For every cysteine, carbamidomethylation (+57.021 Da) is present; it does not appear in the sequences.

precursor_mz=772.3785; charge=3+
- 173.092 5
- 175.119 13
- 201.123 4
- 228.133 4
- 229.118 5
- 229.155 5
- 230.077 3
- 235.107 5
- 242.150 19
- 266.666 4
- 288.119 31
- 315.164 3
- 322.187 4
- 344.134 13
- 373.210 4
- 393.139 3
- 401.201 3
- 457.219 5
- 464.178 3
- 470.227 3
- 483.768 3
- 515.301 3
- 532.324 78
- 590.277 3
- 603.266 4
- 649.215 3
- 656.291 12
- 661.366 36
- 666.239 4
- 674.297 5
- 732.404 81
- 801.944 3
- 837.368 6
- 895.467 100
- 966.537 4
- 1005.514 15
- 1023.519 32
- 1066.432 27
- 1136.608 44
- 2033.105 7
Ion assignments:
- 895.47: y7
- 732.40: y6
- 532.32: y4
- 1136.61: y9
- 661.37: y5
- 1023.52: y8
- 288.12: b3
- 1066.43: b10
- 242.15: int. LQ
- 1005.51: y8-H2O
- 175.12: y1
- 656.29: b7-H2O
- 837.37: b8
- 235.11: int. AY
- 674.30: b7
- 173.09: b2
- 229.12: int. DL
- 322.19: y2
- 201.12: int. LS
- 373.21: a4
- 603.27: b6
- 266.67: y4 2+
- 515.30: y4-NH3
- 230.08: int. ND
- 464.18: int. DAYN
- 470.23: b5-H2O
- 393.14: int. YND
- 401.20: b4
Peptide matches:
  TADLSDAYNDILQYAEPIFR [0.99]
Theoretical neutral mass: 2314.1117 Da
Precursor error: +0.8 ppm
Backbone bonds with an ion: 15 of 19
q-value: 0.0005
Residues whose order the peaks leave open: T1-A2, S5-D6, N9-D10, P17-I18

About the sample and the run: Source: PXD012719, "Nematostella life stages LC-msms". Sample: Nematostella vectensis. Digestion enzyme: trypsin. Mass spectrometer used: Q Exactive. Where isotope peaks gave a fragment's charge, it was converted to its singly charged m/z.